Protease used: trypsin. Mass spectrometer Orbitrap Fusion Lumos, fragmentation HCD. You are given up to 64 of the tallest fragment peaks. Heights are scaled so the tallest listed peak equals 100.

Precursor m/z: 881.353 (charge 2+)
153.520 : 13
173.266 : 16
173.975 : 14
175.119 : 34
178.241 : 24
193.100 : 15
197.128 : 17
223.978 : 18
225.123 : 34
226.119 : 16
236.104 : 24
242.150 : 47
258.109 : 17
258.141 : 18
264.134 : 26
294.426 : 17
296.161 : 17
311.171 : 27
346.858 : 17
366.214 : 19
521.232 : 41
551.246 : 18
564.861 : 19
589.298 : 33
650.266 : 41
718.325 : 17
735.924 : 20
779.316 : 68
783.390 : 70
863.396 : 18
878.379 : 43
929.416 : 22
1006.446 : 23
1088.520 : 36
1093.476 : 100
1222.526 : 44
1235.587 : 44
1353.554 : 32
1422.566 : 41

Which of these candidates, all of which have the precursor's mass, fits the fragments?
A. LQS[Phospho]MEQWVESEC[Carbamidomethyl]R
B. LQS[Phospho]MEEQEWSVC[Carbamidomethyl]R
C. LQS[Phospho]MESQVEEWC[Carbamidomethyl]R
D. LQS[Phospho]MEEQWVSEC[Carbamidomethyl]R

(C)

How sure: 99%
Peak annotations:
y1	175.12
b2-17	225.12
b2	242.15
b3-98	311.17
y3	521.23
y4	650.27
y5	779.32
y6	878.38
y7	1006.45
y8	1093.48
y9	1222.53
y10	1353.55
y11-98	1422.57